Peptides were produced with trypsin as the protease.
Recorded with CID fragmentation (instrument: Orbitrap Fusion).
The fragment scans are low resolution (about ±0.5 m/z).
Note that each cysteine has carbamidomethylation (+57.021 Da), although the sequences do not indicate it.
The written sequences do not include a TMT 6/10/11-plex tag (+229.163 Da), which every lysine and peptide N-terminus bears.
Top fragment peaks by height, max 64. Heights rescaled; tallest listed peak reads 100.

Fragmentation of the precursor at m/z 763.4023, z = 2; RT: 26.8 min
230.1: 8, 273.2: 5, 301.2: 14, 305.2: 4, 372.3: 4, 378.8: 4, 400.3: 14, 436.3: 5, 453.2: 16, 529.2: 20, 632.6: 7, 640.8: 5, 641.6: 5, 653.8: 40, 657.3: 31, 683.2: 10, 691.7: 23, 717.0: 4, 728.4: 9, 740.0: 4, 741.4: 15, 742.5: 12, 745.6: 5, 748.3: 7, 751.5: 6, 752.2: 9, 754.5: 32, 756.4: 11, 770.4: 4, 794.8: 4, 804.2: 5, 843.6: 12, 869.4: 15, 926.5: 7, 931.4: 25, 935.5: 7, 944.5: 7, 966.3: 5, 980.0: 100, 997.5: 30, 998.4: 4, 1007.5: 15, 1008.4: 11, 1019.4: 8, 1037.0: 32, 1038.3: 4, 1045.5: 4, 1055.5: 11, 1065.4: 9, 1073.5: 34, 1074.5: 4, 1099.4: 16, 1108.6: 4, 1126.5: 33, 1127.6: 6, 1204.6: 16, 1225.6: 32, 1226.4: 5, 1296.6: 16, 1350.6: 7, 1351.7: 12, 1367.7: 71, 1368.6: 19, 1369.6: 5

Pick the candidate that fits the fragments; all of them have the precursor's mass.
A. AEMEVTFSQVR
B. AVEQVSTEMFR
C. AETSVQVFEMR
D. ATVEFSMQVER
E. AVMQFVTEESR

(B)
Series b and y, matched ions: 4 for A, 17 for B, 5 for C, 3 for D and 5 for E.

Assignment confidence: 0.99
Annotated peaks: b(8) = 1073.5, y(9) = 1126.5, p-H2O²⁺ = 754.5, y(10) = 1225.6, b(4) = 657.3, y(8) = 997.5, b(3) = 529.2, b(9) = 1204.6, y(3) = 453.2, y(7) = 869.4, b(1) = 301.2, b(2) = 400.3, b(6) = 843.6, b(10) = 1351.7, b(5) = 756.4, b(8)-H2O = 1055.5, y(5) = 683.2, a(5) = 728.4, b(7) = 944.5, b(7)-H2O = 926.5, y(9) 13C = 1127.6, a(1) = 273.2, y(3)-NH3 = 436.3, y(10) 13C = 1226.4, b(8) 13C = 1074.5, y(8) 13C = 998.4, y(2)-NH3 = 305.2, a(8) = 1045.5, y(9)-H2O = 1108.6, a(2) = 372.3, y(6) = 770.4